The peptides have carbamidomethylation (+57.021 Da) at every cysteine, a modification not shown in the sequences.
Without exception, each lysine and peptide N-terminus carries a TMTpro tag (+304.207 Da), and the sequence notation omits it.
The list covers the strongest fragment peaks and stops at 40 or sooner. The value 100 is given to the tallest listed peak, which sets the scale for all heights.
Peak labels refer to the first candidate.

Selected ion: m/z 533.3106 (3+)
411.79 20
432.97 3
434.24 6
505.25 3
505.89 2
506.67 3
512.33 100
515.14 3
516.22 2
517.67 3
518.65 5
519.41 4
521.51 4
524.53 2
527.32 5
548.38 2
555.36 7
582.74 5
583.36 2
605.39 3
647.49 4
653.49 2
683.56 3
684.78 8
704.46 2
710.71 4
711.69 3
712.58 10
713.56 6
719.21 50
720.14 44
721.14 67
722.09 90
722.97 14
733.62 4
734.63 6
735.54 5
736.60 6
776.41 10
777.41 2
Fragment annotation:
y4++: 411.79
b7++: 712.58
b4: 776.41
b1: 434.24
b3: 647.49
b4 iso1: 777.41
Match: EVNETNKR 95%
Modified residues: only the fixed ones
Molecular formula: C55[13C]14H118N16[15N]4O22
Explained intensity: 10%
Bond coverage: 4 of 7
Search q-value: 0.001
Protein match: E3 ubiquitin-protein ligase TRIM33 (TRIM33, Q9UPN9)
Neutral mass: 1596.910 Da
Residues whose order the peaks leave open: V2-N3, T5-K7

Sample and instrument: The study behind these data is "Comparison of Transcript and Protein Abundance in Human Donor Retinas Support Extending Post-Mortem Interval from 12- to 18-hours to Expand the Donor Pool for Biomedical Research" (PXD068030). The sample was obtained from Homo sapiens. Experimental condition: material: retina (macular punch inferior to fovea); mixed in multiplex: post-mortem interval 12 h and 18 h, 7 donors; fraction: high pH fraction 21% acetonitrile. Digestion of the proteins employed trypsin. The measurements used Orbitrap Eclipse as the mass spectrometer and CID for fragmentation. MS2 resolution: low (0.5 m/z tolerance).